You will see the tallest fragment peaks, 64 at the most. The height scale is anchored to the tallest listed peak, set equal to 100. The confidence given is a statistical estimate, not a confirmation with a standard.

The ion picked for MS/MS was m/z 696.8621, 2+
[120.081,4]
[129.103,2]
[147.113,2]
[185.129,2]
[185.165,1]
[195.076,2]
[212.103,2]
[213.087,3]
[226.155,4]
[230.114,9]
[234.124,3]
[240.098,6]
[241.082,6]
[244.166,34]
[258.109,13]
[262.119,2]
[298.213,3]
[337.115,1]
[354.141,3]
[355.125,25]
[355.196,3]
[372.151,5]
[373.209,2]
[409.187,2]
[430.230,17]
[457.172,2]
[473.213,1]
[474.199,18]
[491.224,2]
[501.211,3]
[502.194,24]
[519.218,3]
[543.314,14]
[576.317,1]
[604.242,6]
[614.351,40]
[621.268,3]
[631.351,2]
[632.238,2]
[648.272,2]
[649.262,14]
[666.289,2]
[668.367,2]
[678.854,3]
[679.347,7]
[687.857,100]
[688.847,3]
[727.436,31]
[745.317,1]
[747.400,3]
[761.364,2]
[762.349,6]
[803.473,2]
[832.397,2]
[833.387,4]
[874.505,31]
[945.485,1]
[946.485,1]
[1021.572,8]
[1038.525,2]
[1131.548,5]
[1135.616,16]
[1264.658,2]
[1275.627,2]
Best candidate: QENFFIALGEPK
Estimated confidence: high, 99%
Not ruled out: -
Mods: none | Formula: C65H97N15O19 | Bonds covered: 11 of 11 | Order not shown by the fragments: none
Marked peaks:
* 147.113 = y_1
* 244.166 = y_2
* 373.209 = y_3
* 430.230 = y_4
* 543.314 = y_5
* 614.351 = y_6
* 727.436 = y_7
* 874.505 = y_8
* 1021.572 = y_9
* 1135.616 = y_10
* 1264.658 = y_11
* 258.109 = b_2
* 372.151 = b_3
* 519.218 = b_4
* 666.289 = b_5
* 129.103 = y_1-H2O
* 226.155 = y_2-H2O
* 355.196 = y_3-H2O
* 240.098 = b_2-H2O
* 241.082 = b_2-NH3
* 354.141 = b_3-H2O
* 355.125 = b_3-NH3
* 501.211 = b_4-H2O
* 502.194 = b_4-NH3
* 648.272 = b_5-H2O
* 649.262 = b_5-NH3
* 761.364 = b_6-H2O
* 762.349 = b_6-NH3
* 832.397 = b_7-H2O
* 833.387 = b_7-NH3
* 945.485 = b_8-H2O
* 1131.548 = b_10-H2O
* 230.114 = a_2
* 491.224 = a_4
* 687.857 = p-H2O++
* 185.129 = IA internal
* 234.124 = NF-CO internal
* 262.119 = NF internal
* 298.213 = IAL internal
* 409.187 = NFF internal
* 120.081 = imm F
* 946.485 = b_8-H2O M+1

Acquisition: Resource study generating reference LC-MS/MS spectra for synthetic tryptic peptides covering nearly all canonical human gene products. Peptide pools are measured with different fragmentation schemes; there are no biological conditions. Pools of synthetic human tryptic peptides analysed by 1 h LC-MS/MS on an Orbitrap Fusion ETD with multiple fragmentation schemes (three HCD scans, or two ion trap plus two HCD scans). Sample details: run type: standard. The fragments were produced by HCD. The peptides are synthetic standards.